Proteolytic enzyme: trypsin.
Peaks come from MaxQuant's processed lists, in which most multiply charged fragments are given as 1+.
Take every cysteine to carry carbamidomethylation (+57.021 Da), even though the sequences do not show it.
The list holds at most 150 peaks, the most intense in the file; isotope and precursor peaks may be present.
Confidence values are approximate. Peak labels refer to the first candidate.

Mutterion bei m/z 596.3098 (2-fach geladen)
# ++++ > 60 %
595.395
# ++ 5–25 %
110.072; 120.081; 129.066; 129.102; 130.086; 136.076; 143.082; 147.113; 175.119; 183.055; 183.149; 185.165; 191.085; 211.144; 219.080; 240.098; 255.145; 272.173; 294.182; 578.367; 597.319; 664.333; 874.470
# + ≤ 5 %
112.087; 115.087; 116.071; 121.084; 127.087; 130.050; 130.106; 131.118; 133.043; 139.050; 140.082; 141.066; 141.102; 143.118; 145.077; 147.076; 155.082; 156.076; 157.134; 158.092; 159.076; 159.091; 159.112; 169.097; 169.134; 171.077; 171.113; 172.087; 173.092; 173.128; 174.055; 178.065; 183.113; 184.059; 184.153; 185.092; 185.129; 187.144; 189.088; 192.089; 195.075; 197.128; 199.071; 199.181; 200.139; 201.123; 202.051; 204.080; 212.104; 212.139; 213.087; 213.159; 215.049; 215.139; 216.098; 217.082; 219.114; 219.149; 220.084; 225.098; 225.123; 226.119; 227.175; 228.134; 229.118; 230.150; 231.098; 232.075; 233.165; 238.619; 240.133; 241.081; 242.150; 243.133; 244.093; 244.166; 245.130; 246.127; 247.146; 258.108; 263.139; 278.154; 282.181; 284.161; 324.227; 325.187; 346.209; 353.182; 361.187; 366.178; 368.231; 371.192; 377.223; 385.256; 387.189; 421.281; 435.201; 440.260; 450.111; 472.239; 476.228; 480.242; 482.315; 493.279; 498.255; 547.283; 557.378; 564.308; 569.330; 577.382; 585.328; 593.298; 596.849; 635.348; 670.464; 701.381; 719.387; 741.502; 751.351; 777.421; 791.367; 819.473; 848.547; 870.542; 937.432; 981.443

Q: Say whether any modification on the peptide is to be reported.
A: None.

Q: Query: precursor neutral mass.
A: First m/z − 1.00728, then × 2: 1190.605 Da.

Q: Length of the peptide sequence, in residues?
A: Its length is 11 residues.

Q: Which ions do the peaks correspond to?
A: y(1)-18 at 129.102, y(1)-17 at 130.086, y(1)-18 13C at 130.106, y(1) at 147.113, a(2) at 191.085, a(2) 13C at 192.089, b(2) at 219.080, b(2) 13C at 220.084, y(2) at 278.154, internal PIA at 282.181, y(3) at 377.223, internal ASEV at 387.189, internal PIASE at 498.255, y(5) at 593.298, y(6) at 664.333, y(7) at 777.421, y(8) at 874.470

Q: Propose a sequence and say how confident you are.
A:
1. SMVPIASEVMK: secure, 99%

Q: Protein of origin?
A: Malate dehydrogenase (LOC118274552, A0A9R0EP79, Spodoptera frugiperda), residues 151 to 161 (not unique: other genes encoding it, 2).

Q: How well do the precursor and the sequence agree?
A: m/z (calc) = 596.3092; error = +0.9 ppm.

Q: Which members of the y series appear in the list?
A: y1, y2, y3, y5, y6, y7 and y8.

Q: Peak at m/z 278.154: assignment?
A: That's y(2) at m/z 278.154, in other words the last 2 residues (MK), charge 1+.